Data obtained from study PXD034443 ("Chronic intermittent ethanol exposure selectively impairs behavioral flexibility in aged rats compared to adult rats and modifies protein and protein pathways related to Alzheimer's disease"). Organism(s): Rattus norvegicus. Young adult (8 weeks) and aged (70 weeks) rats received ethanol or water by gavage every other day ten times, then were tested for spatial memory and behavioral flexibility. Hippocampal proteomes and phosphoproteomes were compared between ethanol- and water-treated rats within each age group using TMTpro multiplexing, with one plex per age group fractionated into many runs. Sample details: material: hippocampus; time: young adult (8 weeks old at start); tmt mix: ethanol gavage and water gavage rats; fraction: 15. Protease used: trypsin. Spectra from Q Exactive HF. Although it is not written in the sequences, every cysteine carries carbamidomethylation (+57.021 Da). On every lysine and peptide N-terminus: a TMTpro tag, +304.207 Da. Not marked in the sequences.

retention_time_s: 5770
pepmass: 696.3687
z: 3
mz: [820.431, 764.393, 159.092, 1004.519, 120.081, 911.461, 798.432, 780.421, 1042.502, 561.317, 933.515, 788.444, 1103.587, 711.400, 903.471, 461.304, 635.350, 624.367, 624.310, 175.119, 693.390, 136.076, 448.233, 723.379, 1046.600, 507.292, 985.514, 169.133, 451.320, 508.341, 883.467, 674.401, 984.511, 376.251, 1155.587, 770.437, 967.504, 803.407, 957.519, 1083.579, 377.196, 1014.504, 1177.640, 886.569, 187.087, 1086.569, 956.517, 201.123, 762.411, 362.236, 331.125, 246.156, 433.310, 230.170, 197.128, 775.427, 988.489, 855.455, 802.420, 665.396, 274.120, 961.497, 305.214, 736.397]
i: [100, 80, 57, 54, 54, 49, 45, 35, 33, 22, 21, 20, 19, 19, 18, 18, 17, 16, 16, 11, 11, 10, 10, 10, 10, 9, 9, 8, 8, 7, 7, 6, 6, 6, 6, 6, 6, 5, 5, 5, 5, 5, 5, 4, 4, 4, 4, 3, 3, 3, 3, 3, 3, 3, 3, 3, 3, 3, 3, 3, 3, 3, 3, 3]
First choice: GVYSSWVTDNILAMAR (prob. 0.99)
PTMs: only the fixed ones; Calculated monoisotopic mass: 2086.0842 Da; Matched intensity: 45%; Bonds covered: 15 of 15; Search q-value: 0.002; Order not shown by the fragments: none
Interpreted peaks:
m/z 175.119: y1+
m/z 246.156: y2+
m/z 377.196: y3+
m/z 448.233: y4+
m/z 561.317: y5+
m/z 674.401: y6+
m/z 788.444: y7+
m/z 903.471: y8+
m/z 1004.519: y9+
m/z 1103.587: y10+
m/z 362.236: b1+
m/z 461.304: b2+
m/z 624.367: b3+
m/z 711.400: b4+
m/z 798.432: b5+
m/z 984.511: b6+
m/z 1083.579: b7+
m/z 1086.569: y10-NH3+
m/z 693.390: b4-H2O+
m/z 780.421: b5-H2O+
m/z 433.310: a2+
m/z 770.437: a5+
m/z 956.517: a6+
m/z 201.123: int VT
m/z 274.120: int SW
m/z 331.125: int TDN
m/z 136.076: immonium Y
m/z 159.092: immonium W
m/z 305.214: whole tag